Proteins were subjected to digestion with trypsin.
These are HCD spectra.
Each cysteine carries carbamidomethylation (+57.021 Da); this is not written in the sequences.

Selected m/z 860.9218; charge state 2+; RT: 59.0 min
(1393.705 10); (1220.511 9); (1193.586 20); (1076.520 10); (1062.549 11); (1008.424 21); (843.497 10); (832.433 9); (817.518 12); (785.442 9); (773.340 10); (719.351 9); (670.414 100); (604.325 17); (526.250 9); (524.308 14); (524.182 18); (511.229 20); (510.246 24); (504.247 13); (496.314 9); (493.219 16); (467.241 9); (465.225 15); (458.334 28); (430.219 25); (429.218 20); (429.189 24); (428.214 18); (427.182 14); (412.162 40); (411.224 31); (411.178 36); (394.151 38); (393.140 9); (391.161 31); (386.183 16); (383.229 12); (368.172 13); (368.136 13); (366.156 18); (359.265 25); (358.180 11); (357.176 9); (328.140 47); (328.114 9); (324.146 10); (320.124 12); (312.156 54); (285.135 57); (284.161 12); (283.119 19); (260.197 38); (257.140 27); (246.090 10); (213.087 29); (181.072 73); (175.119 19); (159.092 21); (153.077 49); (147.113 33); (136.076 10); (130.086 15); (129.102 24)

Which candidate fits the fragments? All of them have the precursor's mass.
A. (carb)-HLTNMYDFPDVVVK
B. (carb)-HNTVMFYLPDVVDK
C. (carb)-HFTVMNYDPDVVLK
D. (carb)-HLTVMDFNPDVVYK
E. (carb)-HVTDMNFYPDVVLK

It's C: (carb)-HFTVMNYDPDVVLK. Counting the matched b and y ions gives 2 for A, 4 for B, 13 for C, 2 for D and 6 for E.

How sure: high, 99%
What each peak is: 147.113 -> y1 | 260.197 -> y2 | 359.265 -> y3 | 458.334 -> y4 | 670.414 -> y6 | 785.442 -> y7 | 1062.549 -> y9 | 1193.586 -> y10 | 1393.705 -> y12 | 181.072 -> b1 | 328.140 -> b2 | 429.189 -> b3 | 773.340 -> b6 | 129.102 -> y1-H2O | 130.086 -> y1-NH3 | 411.178 -> b3-H2O | 510.246 -> b4-H2O | 153.077 -> a1 | 213.087 -> int. DP | 246.090 -> int. MN | 312.156 -> int. PDV | 328.114 -> int. DPD | 393.140 -> int. NYD | 411.224 -> int. PDVV | 427.182 -> int. DPDV | 524.182 -> int. MNYD | 524.308 -> int. PDVVL | 136.076 -> Y immonium